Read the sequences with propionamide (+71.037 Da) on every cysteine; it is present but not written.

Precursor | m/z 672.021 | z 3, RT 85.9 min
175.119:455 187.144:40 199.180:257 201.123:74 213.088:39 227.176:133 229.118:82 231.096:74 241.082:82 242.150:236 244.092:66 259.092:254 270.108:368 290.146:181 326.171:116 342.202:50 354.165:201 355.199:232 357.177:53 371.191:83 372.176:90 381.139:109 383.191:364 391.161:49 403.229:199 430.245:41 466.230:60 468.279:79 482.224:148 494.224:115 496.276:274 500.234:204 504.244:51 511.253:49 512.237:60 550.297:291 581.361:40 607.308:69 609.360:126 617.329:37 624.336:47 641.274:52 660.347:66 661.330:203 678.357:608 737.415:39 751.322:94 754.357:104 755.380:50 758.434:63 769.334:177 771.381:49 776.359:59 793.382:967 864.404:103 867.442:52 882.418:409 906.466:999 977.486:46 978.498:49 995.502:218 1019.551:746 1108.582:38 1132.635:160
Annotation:
y(1)	175.119
y(2)	290.146
y(3)	403.229
y(4)	550.297
y(5)	678.357
y(6)	793.382
y(7)	906.466
y(8)	1019.551
y(9)	1132.635
b(2)	259.092
b(3)	372.176
b(4)	500.234
b(7)	769.334
b(8)	882.418
b(9)	995.502
b(10)	1108.582
y(5)-H2O	660.347
y(5)-NH3	661.330
y(6)-NH3	776.359
b(2)-H2O	241.082
b(3)-H2O	354.165
b(4)-H2O	482.224
b(7)-H2O	751.322
b(8)-H2O	864.404
b(9)-H2O	977.486
a(2)	231.096
internal II-CO	199.180
internal DI-CO	201.123
internal II	227.176
internal DI	229.118
internal IQ	242.150
internal DQ	244.092
internal PGD	270.108
internal DII	342.202
internal IDQ	357.177
internal EIQ	371.191
internal PGDI	383.191
internal DQF	391.161
internal PGDII	496.276
internal IDQF	504.244
internal PGDIII	609.360
Assignment: EEIQPGDIIIIDQFIDR, secure
Molecular formula: C90H144N22O30 | Theoretical neutral mass: 2013.0419 Da | Backbone bonds with an ion: 13 of 16 | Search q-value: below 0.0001

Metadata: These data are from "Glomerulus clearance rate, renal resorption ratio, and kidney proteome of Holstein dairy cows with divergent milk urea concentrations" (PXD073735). Taxonomy: Bos taurus. Recorded for this sample: strain: German Holstein; material: kidney cortex and medulla; medium: total mixed ration, 15% crude protein. Enzymatic digestion was performed using trypsin. Instrument for these spectra: Q Exactive HF.